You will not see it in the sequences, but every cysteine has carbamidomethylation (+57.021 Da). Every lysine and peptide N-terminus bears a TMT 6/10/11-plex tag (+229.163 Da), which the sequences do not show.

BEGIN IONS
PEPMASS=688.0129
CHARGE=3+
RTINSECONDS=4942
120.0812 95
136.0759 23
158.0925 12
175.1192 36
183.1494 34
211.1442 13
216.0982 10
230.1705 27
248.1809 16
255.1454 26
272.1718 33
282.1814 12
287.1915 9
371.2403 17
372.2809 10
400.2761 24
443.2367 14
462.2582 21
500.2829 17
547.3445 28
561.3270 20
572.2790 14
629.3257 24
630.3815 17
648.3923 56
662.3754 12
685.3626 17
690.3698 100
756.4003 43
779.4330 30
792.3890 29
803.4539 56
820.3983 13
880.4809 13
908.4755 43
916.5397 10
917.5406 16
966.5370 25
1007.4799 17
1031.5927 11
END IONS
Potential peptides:
* GIFTMEFSQYEEVPR - 99%
Calculated monoisotopic mass: 2061.0080 Da
Precursor error: +4.3 ppm
Bond coverage: 13 of 14
Protein: Elongation factor G (fusA, Q31PV4)
Residues: 666-680
Species: Synechococcus elongatus
Order not fixed by the main ion series: S8-Q9
Marked peaks:
120.0812	Imm-F
648.3923	b4
908.4755	b6
175.1192	y1
272.1718	y2
779.4330	b5
792.3890	y6
547.3445	b3
230.1705	cleaved tag
255.1454	y2-NH3
400.2761	b2
629.3257	y5
136.0759	Imm-Y
371.2403	y3
1007.4799	y8
500.2829	y4
630.3815	b4-H2O
880.4809	a6
158.0925	y1-NH3
372.2809	a2
216.0982	internal-SQ
287.1915	b1
Likely interfering peptide: MTVELINPIAIEQGM[Oxidation]R, 3+, precursor 687.38. Ions: b2 462.2582, b3 561.3270, b4 690.3698, b5 803.4539, y7 820.3983, b6 916.5397

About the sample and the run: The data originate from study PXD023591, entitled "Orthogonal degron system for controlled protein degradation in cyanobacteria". The analysed material came from Synechococcus elongatus PCC 7942 = FACHB-805. Experimental condition: strain: PCC 7942; method: TMT labelling, nanoLC-MS/MS Q Exactive HF-X, HCD DDA; mixed conditions: uninduced, 2 h induced, 4 h induced degron system (3 replicates each). Peptides were produced with trypsin as the protease.